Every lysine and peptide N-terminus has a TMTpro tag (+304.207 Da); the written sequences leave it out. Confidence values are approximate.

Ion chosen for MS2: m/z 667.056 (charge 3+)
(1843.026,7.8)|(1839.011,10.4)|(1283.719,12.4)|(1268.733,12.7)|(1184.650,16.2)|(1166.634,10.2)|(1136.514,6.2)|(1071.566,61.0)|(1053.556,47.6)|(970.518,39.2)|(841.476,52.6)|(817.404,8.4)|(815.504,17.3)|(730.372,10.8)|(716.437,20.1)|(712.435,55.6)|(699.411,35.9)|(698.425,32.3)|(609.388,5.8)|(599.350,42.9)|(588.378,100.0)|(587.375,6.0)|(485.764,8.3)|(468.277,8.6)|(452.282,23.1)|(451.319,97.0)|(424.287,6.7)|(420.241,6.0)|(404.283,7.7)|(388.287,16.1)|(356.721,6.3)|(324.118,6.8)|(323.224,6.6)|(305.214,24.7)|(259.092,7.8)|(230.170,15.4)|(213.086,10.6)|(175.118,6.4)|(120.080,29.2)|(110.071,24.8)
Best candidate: FFLEETLVQHK
How sure: 99%
Could also be: none
PTMs: only the fixed ones
Molecular formula: C82[13C]14H149N17[15N]4O24
Monoisotopic mass: 1998.1435 Da
Matched intensity: 82%
Cleavages seen: 10 of 10
From protein: Opioid growth factor receptor (Ogfr, Q99PG2)
Taxon: Mus musculus
Precursor neutral mass: 1998.146 Da
Interpreted peaks:
(1843.026,7.8) (?)|(1839.011,10.4) (?)|(1283.719,12.4) (b8)|(1268.733,12.7) (?)|(1184.650,16.2) (b7)|(1166.634,10.2) (b7-H2O)|(1136.514,6.2) (?)|(1071.566,61.0) (b6)|(1053.556,47.6) (b6-H2O)|(970.518,39.2) (b5)|(841.476,52.6) (b4)|(817.404,8.4) (?)|(815.504,17.3) (y4)|(730.372,10.8) (?)|(716.437,20.1) (y3)|(712.435,55.6) (b3)|(699.411,35.9) (y3-NH3)|(698.425,32.3) (y3-H2O)|(609.388,5.8) (?)|(599.350,42.9) (b2)|(588.378,100.0) (y2)|(587.375,6.0) (?)|(485.764,8.3) (?)|(468.277,8.6) (?)|(452.282,23.1) (b1)|(451.319,97.0) (y1)|(424.287,6.7) (a1)|(420.241,6.0) (?)|(404.283,7.7) (?)|(388.287,16.1) (?)|(356.721,6.3) (?)|(324.118,6.8) (?)|(323.224,6.6) (?)|(305.214,24.7) (tag ion)|(259.092,7.8) (internal EE)|(230.170,15.4) (?)|(213.086,10.6) (?)|(175.118,6.4) (?)|(120.080,29.2) (imm F)|(110.071,24.8) (imm H)

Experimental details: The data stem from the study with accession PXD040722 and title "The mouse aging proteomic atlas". Sample species: Mus musculus. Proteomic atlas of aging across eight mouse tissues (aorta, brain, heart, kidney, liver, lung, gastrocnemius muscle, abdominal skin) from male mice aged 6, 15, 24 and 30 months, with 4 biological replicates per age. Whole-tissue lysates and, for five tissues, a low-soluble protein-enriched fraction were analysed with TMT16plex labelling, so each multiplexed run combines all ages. Experimental condition: strain: C57BL/6J; genotype: wild type; mixed in run: ages 6, 15, 24 and 30 months. Protein digestion was performed with trypsin. Instrument for these spectra: Orbitrap Fusion Lumos.